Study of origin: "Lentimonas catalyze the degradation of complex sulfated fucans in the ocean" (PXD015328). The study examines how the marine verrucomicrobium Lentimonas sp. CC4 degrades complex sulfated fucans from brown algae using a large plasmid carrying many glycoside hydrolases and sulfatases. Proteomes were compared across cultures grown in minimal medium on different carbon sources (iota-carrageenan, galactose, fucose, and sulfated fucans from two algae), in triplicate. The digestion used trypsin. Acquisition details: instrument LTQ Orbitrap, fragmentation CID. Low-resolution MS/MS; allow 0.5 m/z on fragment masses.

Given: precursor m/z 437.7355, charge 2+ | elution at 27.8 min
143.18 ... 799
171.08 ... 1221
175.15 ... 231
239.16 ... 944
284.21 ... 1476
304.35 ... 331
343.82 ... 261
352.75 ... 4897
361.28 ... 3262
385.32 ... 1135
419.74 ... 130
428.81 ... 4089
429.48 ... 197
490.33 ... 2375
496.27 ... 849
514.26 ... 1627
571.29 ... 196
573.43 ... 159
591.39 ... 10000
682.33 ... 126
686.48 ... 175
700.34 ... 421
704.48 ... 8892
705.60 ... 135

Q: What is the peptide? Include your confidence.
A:
  GIITEGER: 0.99

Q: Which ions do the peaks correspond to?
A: 591.39: y5, 704.48: y6, 352.75: y6²⁺, 428.81: parent-H2O²⁺, 361.28: y3, 490.33: y4, 514.26: b5, 284.21: b3, 171.08: b2, 385.32: b4, 496.27: b5-H2O, 143.18: a2, 700.34: b7, 304.35: y2, 343.82: y6-H2O²⁺, 175.15: y1, 571.29: b6, 705.60: y6 iso1

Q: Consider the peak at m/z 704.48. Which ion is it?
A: The signal at m/z 704.48 corresponds to y6, namely the last 6 residues (ITEGER), charge 1+.

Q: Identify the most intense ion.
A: The identity of the m/z 591.39 peak is y5: the last 5 residues (TEGER), charge 1+.

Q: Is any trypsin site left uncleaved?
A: None present.

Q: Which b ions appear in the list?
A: b2, b3, b4, b5, b6 and b7.